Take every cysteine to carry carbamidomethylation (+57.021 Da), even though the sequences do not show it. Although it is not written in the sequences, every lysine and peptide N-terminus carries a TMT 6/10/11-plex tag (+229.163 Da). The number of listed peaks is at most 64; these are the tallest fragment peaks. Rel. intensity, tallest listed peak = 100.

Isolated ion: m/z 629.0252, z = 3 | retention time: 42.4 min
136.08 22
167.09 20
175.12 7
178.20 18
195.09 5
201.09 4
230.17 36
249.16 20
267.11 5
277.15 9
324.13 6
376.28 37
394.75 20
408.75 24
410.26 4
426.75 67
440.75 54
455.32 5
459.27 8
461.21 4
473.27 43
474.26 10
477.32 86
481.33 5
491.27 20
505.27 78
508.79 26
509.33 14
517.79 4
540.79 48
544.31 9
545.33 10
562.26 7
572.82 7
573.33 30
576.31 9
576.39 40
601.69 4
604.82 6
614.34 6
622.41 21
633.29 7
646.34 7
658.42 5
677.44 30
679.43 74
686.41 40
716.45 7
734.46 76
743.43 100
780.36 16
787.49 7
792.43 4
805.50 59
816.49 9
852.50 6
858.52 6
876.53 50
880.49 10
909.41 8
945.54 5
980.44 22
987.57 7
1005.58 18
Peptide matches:
#1 PM(+15.99)VLGHEAAGTVTK (95%)
Mass error: -0.4 ppm
Matched intensity: 73%
Bonds covered: 12 of 13
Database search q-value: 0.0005
Species: Mus musculus
Observed mass: 1884.054 Da
Residues the ladder does not order: P1-M2
Ion assignments: 743.43 b5; 477.32 y2; 505.27 b7^2; 734.46 y5; 679.43 b5-CH4SO; 805.50 y6; 440.75 b6^2; 876.53 y7; 540.79 b8^2; 686.41 b4; 576.39 y3; 376.28 y1; 230.17 intact tag; 573.33 b3; 677.44 y4; 622.41 b4-CH4SO; 167.09 internal GH-CO; 1005.58 y8; 509.33 b3-CH4SO; 880.49 b6; 474.26 b2; 545.33 a3; 576.31 b9^2; 816.49 b6-CH4SO; 787.49 y6-H2O; 716.45 y5-H2O; 987.57 y8-H2O; 646.34 b11-H2O^2; 858.52 y7-H2O; 604.82 b10^2; 324.13 internal GHE; 852.50 a6; 658.42 a4; 195.09 internal GH; 267.11 internal HE; 945.54 b7-CH4SO; 410.26 b2-CH4SO; 201.09 internal EA

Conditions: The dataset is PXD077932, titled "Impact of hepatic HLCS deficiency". Organism: Mus musculus. Sample details: run type: fraction series; material: liver; genotype: Hlcs floxed; time: 24 h fasted; tmt mix: eGFP-injected control and iCre-injected Hlcs liver knockout; fraction: 6. The enzyme used for digestion was trypsin. Acquisition: HCD on Orbitrap Fusion Lumos.